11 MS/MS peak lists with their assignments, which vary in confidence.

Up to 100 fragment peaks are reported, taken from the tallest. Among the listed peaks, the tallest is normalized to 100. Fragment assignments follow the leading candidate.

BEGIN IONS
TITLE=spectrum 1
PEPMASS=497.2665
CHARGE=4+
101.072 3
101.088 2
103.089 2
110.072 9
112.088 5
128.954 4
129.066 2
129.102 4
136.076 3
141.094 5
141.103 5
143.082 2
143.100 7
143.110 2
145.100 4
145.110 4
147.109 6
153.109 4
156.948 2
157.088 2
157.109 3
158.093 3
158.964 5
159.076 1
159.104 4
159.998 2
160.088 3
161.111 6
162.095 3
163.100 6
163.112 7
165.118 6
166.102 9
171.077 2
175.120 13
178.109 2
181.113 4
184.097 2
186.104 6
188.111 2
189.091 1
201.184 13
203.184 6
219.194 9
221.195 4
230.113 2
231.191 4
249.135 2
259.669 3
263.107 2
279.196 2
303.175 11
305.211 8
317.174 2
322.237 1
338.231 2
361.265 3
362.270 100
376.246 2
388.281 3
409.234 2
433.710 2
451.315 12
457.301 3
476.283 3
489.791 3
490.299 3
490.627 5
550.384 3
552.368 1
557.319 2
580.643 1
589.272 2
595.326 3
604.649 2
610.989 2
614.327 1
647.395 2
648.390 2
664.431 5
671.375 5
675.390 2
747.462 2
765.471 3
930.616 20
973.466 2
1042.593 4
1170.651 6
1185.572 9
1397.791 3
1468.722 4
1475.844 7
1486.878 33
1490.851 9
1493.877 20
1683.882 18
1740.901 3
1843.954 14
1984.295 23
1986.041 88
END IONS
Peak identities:
1986.041	prec
1683.882	b15
175.120	y1
303.175	y3
1185.572	y13
305.211	intact tag
1170.651	b10
671.375	b4-NH3
112.088	R-NH3 immonium
1468.722	y16
1042.593	b8
1397.791	b12
158.093	y1-NH3
259.669	b2 2+
1740.901	b16
157.109	y1-H2O
589.272	y6
557.319	b9 2+
604.649	b17 3+
Likeliest peptide: (itraq8)-GRP(ox)GLP(ox)GAAGARGNDGAR (confidence 40%)

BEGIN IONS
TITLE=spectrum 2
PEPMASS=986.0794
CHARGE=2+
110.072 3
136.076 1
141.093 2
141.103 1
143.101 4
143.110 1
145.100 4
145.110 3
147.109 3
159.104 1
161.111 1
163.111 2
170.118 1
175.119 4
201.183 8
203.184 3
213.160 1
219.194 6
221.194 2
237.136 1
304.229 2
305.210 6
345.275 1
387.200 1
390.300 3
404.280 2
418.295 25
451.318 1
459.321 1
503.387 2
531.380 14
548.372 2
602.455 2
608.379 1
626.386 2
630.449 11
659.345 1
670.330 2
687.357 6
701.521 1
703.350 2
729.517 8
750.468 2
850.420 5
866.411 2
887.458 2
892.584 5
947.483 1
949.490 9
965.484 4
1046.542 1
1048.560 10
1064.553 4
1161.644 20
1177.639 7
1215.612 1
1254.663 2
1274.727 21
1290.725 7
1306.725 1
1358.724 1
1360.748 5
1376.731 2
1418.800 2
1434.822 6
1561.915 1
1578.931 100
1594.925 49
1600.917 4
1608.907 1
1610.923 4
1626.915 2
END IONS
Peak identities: no assignments
Likeliest peptide: no confident match

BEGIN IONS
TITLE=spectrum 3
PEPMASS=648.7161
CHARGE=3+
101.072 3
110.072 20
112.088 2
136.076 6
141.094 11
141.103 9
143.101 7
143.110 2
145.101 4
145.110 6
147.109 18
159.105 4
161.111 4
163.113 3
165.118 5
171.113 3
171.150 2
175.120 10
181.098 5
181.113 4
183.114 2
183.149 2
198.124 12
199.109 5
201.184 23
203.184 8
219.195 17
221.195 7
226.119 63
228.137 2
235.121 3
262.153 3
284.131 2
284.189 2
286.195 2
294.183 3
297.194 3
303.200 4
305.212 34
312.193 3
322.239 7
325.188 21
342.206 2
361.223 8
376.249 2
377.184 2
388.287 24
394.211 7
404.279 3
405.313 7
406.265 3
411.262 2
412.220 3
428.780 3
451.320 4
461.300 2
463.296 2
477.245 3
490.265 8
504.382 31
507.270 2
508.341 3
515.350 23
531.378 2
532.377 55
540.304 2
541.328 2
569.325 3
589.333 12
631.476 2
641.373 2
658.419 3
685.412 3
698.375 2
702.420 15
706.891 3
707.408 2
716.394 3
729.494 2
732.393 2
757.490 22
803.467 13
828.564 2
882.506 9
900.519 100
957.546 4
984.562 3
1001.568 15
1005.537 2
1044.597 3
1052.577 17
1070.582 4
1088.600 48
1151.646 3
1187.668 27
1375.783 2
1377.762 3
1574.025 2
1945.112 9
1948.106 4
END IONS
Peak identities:
900.519	y8
226.119	PQ internal
532.377	b2
1088.600	y10
305.212	intact tag
504.382	a2
1187.668	y11
515.350	b2-NH3
757.490	b4
325.188	VPQ internal
1001.568	y9
702.420	y6
803.467	y7
589.333	y5
198.124	PQ-CO internal
175.120	y1
882.506	y8-H2O
361.223	y3
490.265	y4
405.313	a1
181.098	TP-H2O internal
199.109	TP internal
1070.582	y10-H2O
181.113	y3 2+
294.183	PTL-H2O internal
428.780	b5 2+
101.072	Q immonium
171.113	TP-CO internal
412.220	PQVS internal
262.153	y2
312.193	PTL internal
706.891	y13 2+
228.137	QV internal
411.262	PTLV internal
540.304	PTLVE internal
698.375	y13-NH3 2+
729.494	a4
463.296	b6-H2O 2+
112.088	R-NH3 immonium
342.206	LVE internal
Likeliest peptide: K(itraq8)VPQVSTPTLVEVSR (confidence 98%)

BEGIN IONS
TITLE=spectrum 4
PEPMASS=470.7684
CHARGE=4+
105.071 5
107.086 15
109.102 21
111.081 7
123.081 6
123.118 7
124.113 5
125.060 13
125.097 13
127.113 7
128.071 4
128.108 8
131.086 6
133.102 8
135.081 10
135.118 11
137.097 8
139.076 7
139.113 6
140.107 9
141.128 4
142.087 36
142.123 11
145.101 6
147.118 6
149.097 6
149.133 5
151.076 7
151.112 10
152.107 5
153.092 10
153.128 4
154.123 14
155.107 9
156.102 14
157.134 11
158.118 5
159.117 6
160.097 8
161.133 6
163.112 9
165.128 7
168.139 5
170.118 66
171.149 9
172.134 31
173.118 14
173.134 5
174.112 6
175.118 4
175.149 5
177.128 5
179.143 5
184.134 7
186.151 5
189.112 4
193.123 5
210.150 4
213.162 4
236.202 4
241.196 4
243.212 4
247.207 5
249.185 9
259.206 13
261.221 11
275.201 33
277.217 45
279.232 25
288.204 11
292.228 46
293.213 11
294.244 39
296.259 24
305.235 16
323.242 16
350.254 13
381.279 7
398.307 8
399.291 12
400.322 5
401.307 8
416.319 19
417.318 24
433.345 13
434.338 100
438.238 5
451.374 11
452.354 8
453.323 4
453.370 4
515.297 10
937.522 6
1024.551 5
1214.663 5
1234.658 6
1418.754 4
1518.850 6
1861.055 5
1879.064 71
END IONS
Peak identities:
1879.064	prec
515.297	y5
1234.658	b9-NH3
1518.850	b12
937.522	b6
1214.663	y12
1024.551	b7
175.118	y1
1418.754	y14
Likeliest peptide: (itraq8)-RGFSANSARLPGVSR via the M+1 peak (confidence 40%)

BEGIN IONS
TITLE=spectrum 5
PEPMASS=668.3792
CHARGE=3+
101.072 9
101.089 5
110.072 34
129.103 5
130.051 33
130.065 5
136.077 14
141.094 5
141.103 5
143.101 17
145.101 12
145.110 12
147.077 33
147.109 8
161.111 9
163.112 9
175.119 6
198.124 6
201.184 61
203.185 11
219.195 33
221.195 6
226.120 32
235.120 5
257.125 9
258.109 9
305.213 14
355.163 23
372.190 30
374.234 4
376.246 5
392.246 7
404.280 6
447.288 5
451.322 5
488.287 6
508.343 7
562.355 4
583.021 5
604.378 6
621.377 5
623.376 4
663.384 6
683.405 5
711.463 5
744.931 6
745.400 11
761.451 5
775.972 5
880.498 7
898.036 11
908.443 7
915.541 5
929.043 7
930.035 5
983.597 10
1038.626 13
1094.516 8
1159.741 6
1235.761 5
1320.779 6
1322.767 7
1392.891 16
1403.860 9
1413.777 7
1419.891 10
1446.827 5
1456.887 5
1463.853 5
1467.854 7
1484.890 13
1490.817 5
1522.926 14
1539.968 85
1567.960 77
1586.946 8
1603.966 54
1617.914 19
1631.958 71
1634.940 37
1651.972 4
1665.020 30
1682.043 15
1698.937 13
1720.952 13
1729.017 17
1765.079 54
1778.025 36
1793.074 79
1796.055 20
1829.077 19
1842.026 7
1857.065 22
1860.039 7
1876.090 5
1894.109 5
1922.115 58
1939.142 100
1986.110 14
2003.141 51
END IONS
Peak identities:
1793.074	b10-CH4SO
1567.960	b8-CH4SO
1631.958	b8
1603.966	a8
2003.141	prec
147.077	y1
130.051	y1-NH3
372.190	y3
1665.020	b9-CH4SO
355.163	y3-NH3
1857.065	b10
1829.077	a10
1729.017	b9
305.213	intact tag
1484.890	b7
101.072	Q immonium
258.109	y2-NH3
257.125	y2-H2O
1467.854	b7-NH3
392.246	b1
929.043	b10 2+
Likeliest peptide: (itraq8)-SM(ox)K(itraq8)IRPFFPQQ (confidence 65%); (itraq8)-SMK(itraq8)IRP(ox)FFPQQ (confidence 30%)

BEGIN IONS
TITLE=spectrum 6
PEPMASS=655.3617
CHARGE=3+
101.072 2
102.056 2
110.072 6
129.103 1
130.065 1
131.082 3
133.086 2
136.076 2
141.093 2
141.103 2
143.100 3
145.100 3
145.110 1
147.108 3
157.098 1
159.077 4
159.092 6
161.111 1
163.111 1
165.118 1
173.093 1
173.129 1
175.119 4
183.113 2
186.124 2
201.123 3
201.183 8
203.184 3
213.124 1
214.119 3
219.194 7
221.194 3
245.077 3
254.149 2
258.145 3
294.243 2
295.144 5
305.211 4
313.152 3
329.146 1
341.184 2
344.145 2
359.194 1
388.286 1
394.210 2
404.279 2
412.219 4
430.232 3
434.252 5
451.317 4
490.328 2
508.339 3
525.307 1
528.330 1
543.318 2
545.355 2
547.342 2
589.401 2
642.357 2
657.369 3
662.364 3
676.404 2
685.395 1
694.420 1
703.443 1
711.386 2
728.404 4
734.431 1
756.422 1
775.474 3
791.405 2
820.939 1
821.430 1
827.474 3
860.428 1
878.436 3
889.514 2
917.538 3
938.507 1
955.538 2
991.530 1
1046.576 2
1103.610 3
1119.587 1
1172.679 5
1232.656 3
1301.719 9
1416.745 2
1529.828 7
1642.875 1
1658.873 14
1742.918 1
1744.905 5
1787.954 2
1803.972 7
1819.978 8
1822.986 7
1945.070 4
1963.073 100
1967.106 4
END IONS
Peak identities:
1963.073	prec
1301.719	y11
1529.828	y13
1172.679	y10
434.252	b1
305.211	intact tag
728.404	y6-NH3
175.119	y1
878.436	b5
662.364	b3
827.474	y7-NH3
657.369	y5-NH3
1416.745	y12
102.056	E immonium
791.405	b4
545.355	y4
547.342	b2
955.538	y8-NH3
543.318	y9 2+
186.124	y3-H2O 2+
642.357	y11-H2O 2+
101.072	Q immonium
756.422	y13-H2O 2+
1119.587	b7
528.330	y4-NH3
860.428	b5-H2O
991.530	b6
Likeliest peptide: (itraq8)-ELDESLQVAERLTR via the M+1 peak (confidence 99%)

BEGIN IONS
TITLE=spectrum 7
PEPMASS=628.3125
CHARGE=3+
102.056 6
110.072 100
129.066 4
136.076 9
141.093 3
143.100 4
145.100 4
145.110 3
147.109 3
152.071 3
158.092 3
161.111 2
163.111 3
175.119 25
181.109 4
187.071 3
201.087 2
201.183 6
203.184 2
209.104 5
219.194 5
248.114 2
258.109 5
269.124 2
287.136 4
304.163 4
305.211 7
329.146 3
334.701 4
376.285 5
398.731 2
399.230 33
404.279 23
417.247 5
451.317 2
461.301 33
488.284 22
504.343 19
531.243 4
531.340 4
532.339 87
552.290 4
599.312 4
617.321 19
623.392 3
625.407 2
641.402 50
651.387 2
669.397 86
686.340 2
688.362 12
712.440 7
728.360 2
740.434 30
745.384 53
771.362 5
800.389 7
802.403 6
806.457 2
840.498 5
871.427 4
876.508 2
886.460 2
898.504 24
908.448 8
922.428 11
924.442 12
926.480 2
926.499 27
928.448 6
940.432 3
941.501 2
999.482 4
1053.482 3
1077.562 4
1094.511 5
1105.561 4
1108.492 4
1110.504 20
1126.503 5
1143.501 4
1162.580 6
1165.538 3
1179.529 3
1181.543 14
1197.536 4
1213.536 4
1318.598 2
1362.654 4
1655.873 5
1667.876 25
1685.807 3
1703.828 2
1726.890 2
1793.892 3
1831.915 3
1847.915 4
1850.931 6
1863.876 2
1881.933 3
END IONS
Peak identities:
110.072	H immonium
532.339	b2
669.397	b3
641.402	a3
175.119	y1
504.343	a2
136.076	Y immonium
305.211	intact tag
102.056	E immonium
1126.503	y9
287.136	y2-NH3
1077.562	b7
304.163	y2
1108.492	y9-H2O
1213.536	y10
1881.933	prec
158.092	y1-NH3
651.387	b3-H2O
Likeliest peptide: (itraq8)-LNHSYTGM(ox)WAPER via the M+1 peak (confidence 85%); (itraq8)-LNHSYTGMWAP(ox)ER via the M+1 peak (confidence 5%)

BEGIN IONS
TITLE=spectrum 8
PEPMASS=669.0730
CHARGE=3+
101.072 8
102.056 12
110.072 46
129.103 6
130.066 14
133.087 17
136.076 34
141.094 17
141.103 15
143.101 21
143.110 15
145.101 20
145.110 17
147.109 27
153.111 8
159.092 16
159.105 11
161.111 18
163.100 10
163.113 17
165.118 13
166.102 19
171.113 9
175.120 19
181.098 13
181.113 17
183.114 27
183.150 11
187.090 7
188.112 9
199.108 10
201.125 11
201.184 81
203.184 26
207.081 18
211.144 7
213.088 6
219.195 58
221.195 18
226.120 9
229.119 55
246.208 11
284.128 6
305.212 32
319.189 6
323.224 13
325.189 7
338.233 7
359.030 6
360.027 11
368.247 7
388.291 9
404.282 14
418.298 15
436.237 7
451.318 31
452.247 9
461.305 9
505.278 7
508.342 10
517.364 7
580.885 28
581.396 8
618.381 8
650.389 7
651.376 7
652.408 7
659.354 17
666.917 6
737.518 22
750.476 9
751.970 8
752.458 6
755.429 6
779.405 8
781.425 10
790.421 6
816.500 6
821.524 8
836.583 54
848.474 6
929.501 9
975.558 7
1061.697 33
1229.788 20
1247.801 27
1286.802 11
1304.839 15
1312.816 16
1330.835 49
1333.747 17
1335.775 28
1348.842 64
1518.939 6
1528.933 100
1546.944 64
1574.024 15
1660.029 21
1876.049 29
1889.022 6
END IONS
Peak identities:
1528.933	b9-H2O
1348.842	b7
1546.944	b9
229.119	y2-H2O
836.583	b2
1330.835	b7-H2O
1061.697	b4
305.212	intact tag
580.885	b5 2+
1247.801	b6
737.518	b1
1660.029	b10
1229.788	b6-H2O
102.056	E immonium
101.072	Q immonium
325.189	VPQ internal
Likeliest peptide: (itraq8)-K(itraq8)VPQVSTPTLVEV (confidence 99%)

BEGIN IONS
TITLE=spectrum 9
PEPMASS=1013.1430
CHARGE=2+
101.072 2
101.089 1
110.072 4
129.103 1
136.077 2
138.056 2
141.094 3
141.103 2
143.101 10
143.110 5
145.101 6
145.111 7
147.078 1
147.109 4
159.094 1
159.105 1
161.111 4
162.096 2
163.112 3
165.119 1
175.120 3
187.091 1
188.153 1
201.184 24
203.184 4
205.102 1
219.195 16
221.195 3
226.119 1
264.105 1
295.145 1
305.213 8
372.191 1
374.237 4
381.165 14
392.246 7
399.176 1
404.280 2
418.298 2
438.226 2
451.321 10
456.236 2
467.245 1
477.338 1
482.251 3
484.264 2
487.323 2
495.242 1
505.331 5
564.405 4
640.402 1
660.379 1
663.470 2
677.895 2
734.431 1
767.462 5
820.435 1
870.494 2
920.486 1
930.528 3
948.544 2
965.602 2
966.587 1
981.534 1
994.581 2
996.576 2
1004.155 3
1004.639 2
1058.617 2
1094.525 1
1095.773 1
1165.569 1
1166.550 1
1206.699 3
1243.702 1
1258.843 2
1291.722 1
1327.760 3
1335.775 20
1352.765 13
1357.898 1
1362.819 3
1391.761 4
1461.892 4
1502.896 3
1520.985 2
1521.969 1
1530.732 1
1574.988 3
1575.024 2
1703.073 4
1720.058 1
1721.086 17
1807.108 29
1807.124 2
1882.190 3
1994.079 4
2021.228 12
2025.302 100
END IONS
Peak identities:
2025.302	prec
451.321	y1
305.213	intact tag
392.246	b1
767.462	b4
505.331	b2
564.405	y2
1461.892	b7
1574.988	b8
930.528	b5
1362.819	b6
1004.155	prec-H2O 2+
663.470	y3
136.077	Y immonium
1258.843	y5
487.323	b2-H2O
1520.985	y7
1004.639	prec-NH3 2+
1357.898	y6
1095.773	y4
477.338	a2
640.402	a3
Likeliest peptide: (itraq8)-SIYVYK(itraq8)VLK(itraq8) (confidence 90%)

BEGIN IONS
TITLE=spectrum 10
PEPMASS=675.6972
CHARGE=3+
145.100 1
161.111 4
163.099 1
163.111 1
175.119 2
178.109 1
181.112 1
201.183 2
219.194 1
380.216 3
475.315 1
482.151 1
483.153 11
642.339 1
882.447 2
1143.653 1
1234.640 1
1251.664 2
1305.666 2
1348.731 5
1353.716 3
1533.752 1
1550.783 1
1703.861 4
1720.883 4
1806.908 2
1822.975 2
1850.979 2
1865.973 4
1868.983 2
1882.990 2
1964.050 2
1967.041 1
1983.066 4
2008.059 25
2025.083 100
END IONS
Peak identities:
2025.083	prec
1822.975	a17
175.119	y1
882.447	y10
1850.979	b17
1251.664	y13
1533.752	y16-NH3
1550.783	y16
1143.653	b8
1234.640	y13-NH3
475.315	b2
Likeliest peptide: (itraq8)-GLP(ox)GERGRP(ox)GAP(ox)GPAGAR (confidence 35%)

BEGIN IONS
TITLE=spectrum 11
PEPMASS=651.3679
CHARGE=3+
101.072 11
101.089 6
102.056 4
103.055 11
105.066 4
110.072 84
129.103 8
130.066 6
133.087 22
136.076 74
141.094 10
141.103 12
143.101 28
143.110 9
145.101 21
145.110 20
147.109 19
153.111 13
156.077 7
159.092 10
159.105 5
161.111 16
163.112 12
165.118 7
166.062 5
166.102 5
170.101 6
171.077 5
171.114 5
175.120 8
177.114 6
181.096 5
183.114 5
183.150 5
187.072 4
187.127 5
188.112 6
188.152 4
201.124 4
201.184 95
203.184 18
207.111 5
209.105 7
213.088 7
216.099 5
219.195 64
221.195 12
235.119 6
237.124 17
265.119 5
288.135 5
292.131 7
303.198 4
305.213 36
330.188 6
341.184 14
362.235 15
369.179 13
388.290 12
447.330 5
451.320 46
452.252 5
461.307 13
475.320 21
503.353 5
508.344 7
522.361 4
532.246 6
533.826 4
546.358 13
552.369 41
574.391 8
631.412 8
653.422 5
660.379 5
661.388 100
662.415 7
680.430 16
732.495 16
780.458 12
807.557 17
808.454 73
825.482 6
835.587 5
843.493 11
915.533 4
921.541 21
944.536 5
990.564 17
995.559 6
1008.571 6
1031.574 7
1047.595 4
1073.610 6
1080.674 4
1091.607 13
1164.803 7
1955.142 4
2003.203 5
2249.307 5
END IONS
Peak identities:
661.388	b4
136.076	Y immonium
808.454	b5
451.320	y1
552.369	y2
305.213	intact tag
921.541	b6
475.320	b2
990.564	b7-H2O
680.430	y3
362.235	b1
1091.607	b8-H2O
546.358	b3
780.458	a5
843.493	y4
101.072	Q immonium
662.415	y3-H2O
1031.574	y6
825.482	y4-H2O
1008.571	b7
944.536	y5
Likeliest peptide: (itraq8)-GIADFLSTYQTK(itraq8) (confidence 99%)

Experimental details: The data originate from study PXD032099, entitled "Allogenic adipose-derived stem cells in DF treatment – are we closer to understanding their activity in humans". Species of origin: Homo sapiens. Protease used: trypsin. Instrument = Q Exactive. Fragments with a clear isotope pattern were recalculated as singly charged ions.